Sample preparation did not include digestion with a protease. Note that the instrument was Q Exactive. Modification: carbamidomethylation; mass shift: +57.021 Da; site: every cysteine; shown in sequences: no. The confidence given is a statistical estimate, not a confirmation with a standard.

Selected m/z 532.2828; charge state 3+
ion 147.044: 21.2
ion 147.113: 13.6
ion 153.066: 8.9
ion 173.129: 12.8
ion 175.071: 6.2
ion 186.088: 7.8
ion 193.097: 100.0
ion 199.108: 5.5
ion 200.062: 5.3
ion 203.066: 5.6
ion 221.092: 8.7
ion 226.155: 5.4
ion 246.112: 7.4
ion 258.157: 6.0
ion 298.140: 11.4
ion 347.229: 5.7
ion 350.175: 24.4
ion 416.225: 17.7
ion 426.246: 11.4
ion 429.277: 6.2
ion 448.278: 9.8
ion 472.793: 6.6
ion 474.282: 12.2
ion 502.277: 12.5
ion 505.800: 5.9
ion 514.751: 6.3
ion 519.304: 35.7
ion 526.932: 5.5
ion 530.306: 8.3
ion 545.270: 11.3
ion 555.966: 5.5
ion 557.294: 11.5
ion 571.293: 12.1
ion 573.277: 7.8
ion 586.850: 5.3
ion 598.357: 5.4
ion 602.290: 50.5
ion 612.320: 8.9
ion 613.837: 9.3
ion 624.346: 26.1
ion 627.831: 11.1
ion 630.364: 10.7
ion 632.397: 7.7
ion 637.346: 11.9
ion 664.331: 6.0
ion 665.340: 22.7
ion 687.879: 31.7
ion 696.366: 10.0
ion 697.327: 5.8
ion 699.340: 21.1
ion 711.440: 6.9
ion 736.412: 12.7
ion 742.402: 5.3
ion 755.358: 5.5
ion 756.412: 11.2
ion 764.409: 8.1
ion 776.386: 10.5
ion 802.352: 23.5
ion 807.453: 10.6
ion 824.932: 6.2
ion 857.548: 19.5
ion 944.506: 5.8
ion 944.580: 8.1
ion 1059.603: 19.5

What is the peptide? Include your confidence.
GYDSIDSPKAITSLK (confident)

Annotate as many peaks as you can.
147.113 y(1) | 193.097 a(2) | 221.092 b(2) | 347.229 y(3) | 429.277 y(8)^2 | 448.278 y(4) | 472.793 y(9)^2 | 530.306 y(10)^2 | 586.850 y(11)^2 | 598.357 internal PKAITS | 630.364 y(12)^2 | 632.397 y(6) | 687.879 y(13)^2 | 857.548 y(8) | 944.580 y(9) | 1059.603 y(10)

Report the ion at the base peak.
Peak at m/z 193.097, assigned a(2): the first 2 residues (GY), charge 1+, minus CO.

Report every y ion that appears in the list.
y1, y3, y4, y6, y8, y9, y10, y11, y12 and y13.